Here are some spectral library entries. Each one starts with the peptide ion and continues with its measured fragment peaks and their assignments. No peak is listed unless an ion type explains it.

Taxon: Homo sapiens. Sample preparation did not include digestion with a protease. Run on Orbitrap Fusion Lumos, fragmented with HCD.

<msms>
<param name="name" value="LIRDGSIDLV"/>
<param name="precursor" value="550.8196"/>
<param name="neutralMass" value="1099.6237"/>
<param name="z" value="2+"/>
<peaks>
<ion mz="870.469" intensity="999" ion="b_8"/>
<ion mz="983.553" intensity="175" ion="b_9"/>
<ion mz="435.738" intensity="136" ion="b_8(2+)"/>
<ion mz="755.442" intensity="93" ion="b_7"/>
<ion mz="642.357" intensity="85" ion="b_6"/>
<ion mz="231.170" intensity="83" ion="y_2"/>
<ion mz="118.086" intensity="63" ion="y_1"/>
<ion mz="201.124" intensity="59" ion="SI internal"/>
<ion mz="229.118" intensity="54" ion="ID internal"/>
<ion mz="199.181" intensity="45" ion="a_2"/>
<ion mz="727.451" intensity="45" ion="a_7"/>
<ion mz="874.463" intensity="28" ion="y_8"/>
<ion mz="852.458" intensity="23" ion="b_8-H2O"/>
<ion mz="624.346" intensity="19" ion="b_6-H2O"/>
<ion mz="227.176" intensity="17" ion="b_2"/>
<ion mz="383.277" intensity="15" ion="b_3"/>
<ion mz="426.732" intensity="10" ion="b_8-H2O(2+)"/>
</peaks>
</msms>
Confidence: confident, 99%